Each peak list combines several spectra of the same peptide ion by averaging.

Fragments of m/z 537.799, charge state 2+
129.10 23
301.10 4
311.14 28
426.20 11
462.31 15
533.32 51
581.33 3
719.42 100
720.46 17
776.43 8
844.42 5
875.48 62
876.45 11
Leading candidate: QAGVSVATVSR [probable]
Calculated monoisotopic mass: 1073.5829 Da
Matched intensity: 79%
Bond coverage: 4 of 10
Source protein: HTH-type transcriptional regulator GalS (galS, P25748)
Protein positions: 10-20
Taxon: Escherichia coli
Interpreted peaks:
| m/z | ion |
|---|---|
| 719.42 | y7 |
| 875.48 | y9 |
| 533.32 | y5 |
| 720.46 | y7 13C |
| 462.31 | y4 |
| 426.20 | b5-NH3 |
| 876.45 | y9 13C |

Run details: The sample originates from Escherichia coli. Fragmentation was done with HCD. Fragment m/z values are accurate only to about 0.5.